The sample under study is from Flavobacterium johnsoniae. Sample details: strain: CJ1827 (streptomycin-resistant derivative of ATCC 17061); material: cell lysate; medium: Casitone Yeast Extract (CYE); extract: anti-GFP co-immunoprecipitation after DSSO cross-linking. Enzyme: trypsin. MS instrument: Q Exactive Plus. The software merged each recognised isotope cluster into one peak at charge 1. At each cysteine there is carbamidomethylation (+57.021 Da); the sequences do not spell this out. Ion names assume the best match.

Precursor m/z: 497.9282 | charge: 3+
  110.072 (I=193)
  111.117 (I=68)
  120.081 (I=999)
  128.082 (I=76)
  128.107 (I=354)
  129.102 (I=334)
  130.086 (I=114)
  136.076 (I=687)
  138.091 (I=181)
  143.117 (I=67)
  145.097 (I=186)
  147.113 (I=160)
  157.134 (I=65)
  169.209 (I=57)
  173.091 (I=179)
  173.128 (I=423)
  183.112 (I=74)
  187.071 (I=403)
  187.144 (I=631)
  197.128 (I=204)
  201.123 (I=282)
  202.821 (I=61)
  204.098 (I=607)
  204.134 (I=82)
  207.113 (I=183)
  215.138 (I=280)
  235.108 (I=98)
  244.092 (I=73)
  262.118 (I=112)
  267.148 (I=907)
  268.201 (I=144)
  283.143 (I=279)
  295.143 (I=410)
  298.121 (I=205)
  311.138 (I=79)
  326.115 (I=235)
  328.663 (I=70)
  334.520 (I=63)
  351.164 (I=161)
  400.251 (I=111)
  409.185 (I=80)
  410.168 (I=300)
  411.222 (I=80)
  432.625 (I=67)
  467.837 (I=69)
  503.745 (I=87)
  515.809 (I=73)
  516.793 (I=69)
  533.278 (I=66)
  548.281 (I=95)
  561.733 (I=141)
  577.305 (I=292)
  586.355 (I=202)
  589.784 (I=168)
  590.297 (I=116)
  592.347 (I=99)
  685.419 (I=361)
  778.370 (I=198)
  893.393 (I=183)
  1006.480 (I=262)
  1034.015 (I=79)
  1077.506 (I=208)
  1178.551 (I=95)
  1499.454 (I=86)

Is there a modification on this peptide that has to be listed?
No reportable modification.

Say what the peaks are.
136.08	imm. Y
173.13	a2
129.10	y1-H2O
201.12	b2
1006.48	y8
1077.51	y9
778.37	y6
110.07	imm. H
893.39	y7
589.78	y10(2+)
147.11	y1
130.09	y1-NH3
548.28	y4
1178.55	y10
503.75	y8(2+)
411.22	y3
183.11	b2-H2O

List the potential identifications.
VTITALDTEHYTK - 99%

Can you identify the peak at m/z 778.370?
Peak m/z 778.370 -> y6: the last 6 residues (TEHYTK), charge 1+.

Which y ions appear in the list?
y1, y3, y4, y6, y7, y8, y9 and y10.